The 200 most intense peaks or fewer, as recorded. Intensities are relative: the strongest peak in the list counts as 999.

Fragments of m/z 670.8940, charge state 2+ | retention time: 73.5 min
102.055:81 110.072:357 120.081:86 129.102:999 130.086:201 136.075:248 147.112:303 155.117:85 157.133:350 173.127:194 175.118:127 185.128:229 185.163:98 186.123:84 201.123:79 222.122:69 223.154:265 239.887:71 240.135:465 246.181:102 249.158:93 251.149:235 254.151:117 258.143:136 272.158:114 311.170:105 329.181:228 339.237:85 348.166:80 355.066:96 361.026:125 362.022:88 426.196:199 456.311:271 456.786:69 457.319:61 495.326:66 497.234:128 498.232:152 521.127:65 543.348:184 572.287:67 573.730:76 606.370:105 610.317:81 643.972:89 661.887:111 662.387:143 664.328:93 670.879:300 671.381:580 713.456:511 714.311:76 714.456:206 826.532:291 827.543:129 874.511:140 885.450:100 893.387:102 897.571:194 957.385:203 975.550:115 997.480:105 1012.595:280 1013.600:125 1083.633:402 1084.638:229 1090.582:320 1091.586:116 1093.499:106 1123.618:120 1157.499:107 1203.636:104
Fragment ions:
147.112  y(1) +K
246.181  y(2) +V
456.311  y(4) +PL
543.348  y(5) +S
713.456  y(7) +GL
826.532  y(8) +L
897.571  y(9) +A
1012.595  y(10) +D
1083.633  y(11) +A
606.370  y(12)^2 +K
258.143  b(2) +EK
329.181  b(3) +A
885.450  b(9)
129.102  y(1)-18
130.086  y(1)-17
240.135  b(2)-18
311.170  b(3)-18
426.196  b(4)-18
497.234  b(5)-18
610.317  b(6)-18
102.055  a(1)
661.887  prec-18^2
173.127  int LS-28
201.123  int LS
457.319  y(4)+i
662.387  prec-18^2+i
714.456  y(7)+i
1013.600  y(10)+i
1084.638  y(11)+i
Rank 1: EKADALGLSPLVK
Match probability: 0.99
Also possible: none
PTMs: none
Chemical formula: C60H105N15O19
Calculated mass: 1339.7711 Da
Intensity explained: 50%
Bonds covered: 10 of 12
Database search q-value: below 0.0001
Protein's organism: Bacillus atrophaeus
Observed mass: 1339.773 Da
Probably mixed in: ALSLNETDGFM(ox)K (2+), giving b(2) 185.128, b(3) 272.158, y(4) 498.232, y(6) 714.311, y(8) 957.385

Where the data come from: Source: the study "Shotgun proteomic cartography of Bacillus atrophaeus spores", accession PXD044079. Sample source (organism): Bacillus atrophaeus ATCC 9372. Sample details: strain: ATCC 9372; material: spores; extract: SDS-PAGE single band, trypsin digest. Protease used: trypsin. Instrument used: Q Exactive HF.